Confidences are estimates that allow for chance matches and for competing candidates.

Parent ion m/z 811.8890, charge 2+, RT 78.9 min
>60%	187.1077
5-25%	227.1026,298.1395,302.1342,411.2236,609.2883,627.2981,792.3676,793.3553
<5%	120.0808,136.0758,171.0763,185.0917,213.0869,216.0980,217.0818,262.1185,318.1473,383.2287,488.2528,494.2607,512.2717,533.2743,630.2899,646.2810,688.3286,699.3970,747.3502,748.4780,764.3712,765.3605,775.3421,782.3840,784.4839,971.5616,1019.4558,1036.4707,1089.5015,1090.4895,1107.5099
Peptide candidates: {"FNTGLGGYPEAITDPA": "probable"}
Modifications: none
Formula: C73H107N17O25
Calculated mass: 1621.7624 Da
Precursor error: +0.6 ppm
Explained intensity: 83%
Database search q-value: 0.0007
Source protein: Carbamoyl-phosphate synthase [ammonia], mitochondrial (CPS1, P31327)
Location: 73-88
Species: Homo sapiens
Observed mass: 1621.763 Da
Order not shown by the fragments: F1-N2, T3-L5, G6-E10, I12-T13, P15-A16
Annotated peaks:
m/z 187.1077: y2
m/z 302.1342: y3
m/z 262.1185: b2
m/z 533.2743: b5
m/z 1036.4707: b10
m/z 1107.5099: b11
m/z 630.2899: b7-NH3
m/z 792.3676: b8-H2O
m/z 793.3553: b8-NH3
m/z 1019.4558: b10-NH3
m/z 1089.5015: b11-H2O
m/z 185.0917: internal-DP-CO
m/z 213.0869: internal-DP
m/z 216.0980: internal-NT
m/z 217.0818: internal-TD
m/z 227.1026: internal-PE
m/z 298.1395: internal-PEA
m/z 318.1473: internal-GYP
m/z 411.2236: internal-PEAI
m/z 512.2717: internal-PEAIT
m/z 627.2981: internal-PEAITD
m/z 120.0808: imm F
m/z 136.0758: imm Y

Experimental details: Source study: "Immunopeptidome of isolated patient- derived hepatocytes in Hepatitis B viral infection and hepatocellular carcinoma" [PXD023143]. The biological material was derived from Homo sapiens. Experimental condition: extract: HLA-I bound peptides (immunoprecipitation). Protease treatment was omitted before the peptides were measured. Acquired on Orbitrap Fusion Lumos with HCD.